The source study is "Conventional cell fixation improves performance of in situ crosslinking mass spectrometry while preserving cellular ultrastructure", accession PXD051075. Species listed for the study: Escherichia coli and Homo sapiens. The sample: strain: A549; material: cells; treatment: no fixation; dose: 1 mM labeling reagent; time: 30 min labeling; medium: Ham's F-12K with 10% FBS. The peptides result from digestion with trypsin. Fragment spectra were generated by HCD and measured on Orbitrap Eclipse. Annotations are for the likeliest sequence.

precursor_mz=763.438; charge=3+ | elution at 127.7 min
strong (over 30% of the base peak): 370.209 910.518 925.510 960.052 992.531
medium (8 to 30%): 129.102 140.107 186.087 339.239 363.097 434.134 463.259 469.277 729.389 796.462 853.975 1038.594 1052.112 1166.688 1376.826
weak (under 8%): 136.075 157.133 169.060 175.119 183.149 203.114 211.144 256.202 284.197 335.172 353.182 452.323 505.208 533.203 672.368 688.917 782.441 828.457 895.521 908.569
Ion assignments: 175.12 [y1 +R]; 672.37 [y6]; 729.39 [y7 +G]; 828.46 [y8 +V]; 925.51 [y9 +P]; 463.26 [y9++]; 1038.59 [y10 +I]; 1166.69 [y11 +K]; 1376.83 [y13 +PI]; 688.92 [y13++]; 796.46 [y16++ +SGA]; 853.98 [y17++ +D]; 910.52 [y18++ +L]; 960.05 [y19++ +V]; 1052.11 [y20++ +K(+56.03)]; 186.09 [b2 +GQ]; 370.21 [b3 +K(+56.03)]; 469.28 [b4 +V]; 169.06 [b2-NH3]; 353.18 [b3-NH3]; 183.15 [int(PI-CO)]; 211.14 [int(PI)]; 256.20 [int(K(+56.03)V-CO)]; 284.20 [int(K(+56.03)V)]; 339.24 [int(PIK)]; 452.32 [int(PIKI)]
Likeliest peptide: GQK(+56.03)VLDSGAPIKIPVGPETLGR
Estimated probability: 0.90
Modified residues: propionylation on K3
Molecular formula: C102H174N28O31
Share of listed intensity explained: 69%
Bond coverage: 13 of 21
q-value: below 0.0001
Source protein: ATP synthase F(1) complex subunit beta, mitochondrial (ATP5F1B, P06576)
Protein positions: 122-143
Measured neutral mass: 2287.292 Da
Residues whose order the peaks leave open: G1-Q2, S7-A9, P10-I11, P17-G21